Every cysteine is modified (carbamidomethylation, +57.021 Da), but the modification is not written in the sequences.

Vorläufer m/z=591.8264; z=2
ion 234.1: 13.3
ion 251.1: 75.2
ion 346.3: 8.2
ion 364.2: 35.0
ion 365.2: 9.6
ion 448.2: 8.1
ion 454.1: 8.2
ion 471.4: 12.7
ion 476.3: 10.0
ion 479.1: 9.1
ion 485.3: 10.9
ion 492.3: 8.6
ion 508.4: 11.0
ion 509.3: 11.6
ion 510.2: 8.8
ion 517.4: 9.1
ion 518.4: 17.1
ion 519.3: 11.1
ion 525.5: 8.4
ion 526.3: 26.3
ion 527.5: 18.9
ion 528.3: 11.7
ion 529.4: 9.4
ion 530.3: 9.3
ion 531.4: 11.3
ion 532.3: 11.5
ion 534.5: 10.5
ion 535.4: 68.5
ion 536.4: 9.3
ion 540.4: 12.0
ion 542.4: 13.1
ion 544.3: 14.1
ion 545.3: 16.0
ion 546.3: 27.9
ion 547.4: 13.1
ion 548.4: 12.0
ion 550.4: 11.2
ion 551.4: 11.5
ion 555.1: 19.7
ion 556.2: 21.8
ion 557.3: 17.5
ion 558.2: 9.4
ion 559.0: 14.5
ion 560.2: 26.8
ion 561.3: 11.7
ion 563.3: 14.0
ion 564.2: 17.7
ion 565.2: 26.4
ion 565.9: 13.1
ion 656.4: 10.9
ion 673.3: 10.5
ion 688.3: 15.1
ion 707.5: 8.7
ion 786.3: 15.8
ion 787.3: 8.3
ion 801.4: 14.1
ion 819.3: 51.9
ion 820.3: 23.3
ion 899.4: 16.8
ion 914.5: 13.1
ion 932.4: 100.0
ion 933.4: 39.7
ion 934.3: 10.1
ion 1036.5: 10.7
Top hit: LHLMQYLHK, probability 99%
Elemental formula: C55H87N15O12S | Monoisotopic mass: 1181.6379 Da | Intensity explained: 44% | Cleavages seen: 8 of 8 | From protein: Flagellar attachment zone protein 1 conserved domain-containing protein (TCDM_05004, V5AZQ0) | Location: 462-470 | Observed mass: 1181.638 Da | Residues the ladder does not order: none
Fragment annotation: [(251.1, "b2"), (364.2, "b3"), (365.2, "b3+i"), (535.4, "y8²⁺"), (560.2, "y4"), (561.3, "y4+i"), (688.3, "y5"), (786.3, "b6"), (787.3, "b6+i"), (819.3, "y6"), (820.3, "y6+i"), (899.4, "b7"), (932.4, "y7"), (933.4, "y7+i"), (1036.5, "b8")]

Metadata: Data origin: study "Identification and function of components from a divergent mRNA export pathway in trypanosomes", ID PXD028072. The sample is from Trypanosoma cruzi Dm28c. Sample conditions: strain: Dm28c; genotype: wild type. Protein digestion was performed with trypsin. Acquisition was done on LTQ Orbitrap XL ETD. Fragment m/z values are accurate only to about 0.5.